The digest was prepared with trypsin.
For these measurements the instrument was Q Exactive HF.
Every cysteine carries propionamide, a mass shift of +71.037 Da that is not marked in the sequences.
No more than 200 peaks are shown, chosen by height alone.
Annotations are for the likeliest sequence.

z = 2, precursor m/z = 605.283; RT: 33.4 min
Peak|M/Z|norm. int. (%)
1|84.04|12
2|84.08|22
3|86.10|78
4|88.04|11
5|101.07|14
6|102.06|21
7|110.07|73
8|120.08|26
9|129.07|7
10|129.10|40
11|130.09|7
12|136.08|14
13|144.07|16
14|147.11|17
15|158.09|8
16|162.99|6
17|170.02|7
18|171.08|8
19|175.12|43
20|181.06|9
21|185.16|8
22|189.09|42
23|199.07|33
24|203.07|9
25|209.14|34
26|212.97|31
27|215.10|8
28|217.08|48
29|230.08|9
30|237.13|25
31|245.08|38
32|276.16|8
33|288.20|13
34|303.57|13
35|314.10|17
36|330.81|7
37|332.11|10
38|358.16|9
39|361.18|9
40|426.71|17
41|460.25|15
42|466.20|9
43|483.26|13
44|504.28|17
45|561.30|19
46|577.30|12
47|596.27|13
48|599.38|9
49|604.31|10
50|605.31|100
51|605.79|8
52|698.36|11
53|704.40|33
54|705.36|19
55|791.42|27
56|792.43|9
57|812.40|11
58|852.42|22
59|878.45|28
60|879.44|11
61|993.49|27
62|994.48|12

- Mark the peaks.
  {"175.12": "y1", "288.20": "y2", "504.28": "y4", "704.40": "y6", "791.42": "y7", "878.45": "y8", "993.49": "y9", "217.08": "b2", "332.11": "b3", "158.09": "y1-NH3", "199.07": "b2-H2O", "314.10": "b3-H2O", "88.04": "a1", "189.09": "a2", "596.27": "p-H2O^2+", "84.04": "imm(E-H2O)", "86.10": "imm(L/I)", "102.06": "imm(E)", "792.43": "y7 iso1", "994.48": "y9 iso1"}

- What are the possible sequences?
  DTDSSVTSEIR
How sure: very strong

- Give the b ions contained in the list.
  b2 and b3.

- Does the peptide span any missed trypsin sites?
  Zero.